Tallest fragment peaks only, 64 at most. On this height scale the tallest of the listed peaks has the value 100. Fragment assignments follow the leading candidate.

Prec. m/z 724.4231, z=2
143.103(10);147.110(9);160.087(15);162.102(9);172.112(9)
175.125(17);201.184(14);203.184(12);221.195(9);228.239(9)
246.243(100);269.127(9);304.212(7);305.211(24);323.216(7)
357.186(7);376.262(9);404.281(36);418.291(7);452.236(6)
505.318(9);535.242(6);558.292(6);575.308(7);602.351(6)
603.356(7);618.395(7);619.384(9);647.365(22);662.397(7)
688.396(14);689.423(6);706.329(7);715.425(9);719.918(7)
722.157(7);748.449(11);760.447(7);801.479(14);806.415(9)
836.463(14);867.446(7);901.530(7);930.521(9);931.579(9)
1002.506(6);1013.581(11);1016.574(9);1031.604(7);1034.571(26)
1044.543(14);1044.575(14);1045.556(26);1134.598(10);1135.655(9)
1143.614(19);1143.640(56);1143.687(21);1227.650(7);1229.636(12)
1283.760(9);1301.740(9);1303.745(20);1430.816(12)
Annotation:
305.211 → tag ion
404.281 → b1
558.292 → y5-NH3
575.308 → y5
647.365 → b3
688.396 → y6
715.425 → prec-H2O++
760.447 → b4
801.479 → y7
930.521 → y8
1013.581 → b7-H2O
1031.604 → b7
1044.575 → y9
Suggested sequence: [+304.2054]-VNEILSALER
Confidence: confident, 99%
Molecular formula: C56[13C]7H110N17[15N]O20 | Monoisotopic mass: 1446.8349 Da | Protein match: EMILIN-1 (Emilin1, Q99K41) | Location: 494-503 | Organism: Mus musculus | Residues whose order the peaks leave open: S6-A7, L8-R10

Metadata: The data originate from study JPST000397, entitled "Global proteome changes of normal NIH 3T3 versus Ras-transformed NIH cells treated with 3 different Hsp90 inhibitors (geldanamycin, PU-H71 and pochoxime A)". The sample derives from Mus musculus. Experimental condition: material: cultured fibroblast cells; time: 24 h treatment; medium: DMEM with 10% fetal bovine serum; mixed in run: normal NIH-3T3 and Ras-transformed NIH-3T3 cells treated with vehicle (DMSO), geldanamycin, PU-H71 or pochoxime A. Proteins were subjected to digestion with trypsin. Instrument for these spectra: TripleTOF 5600.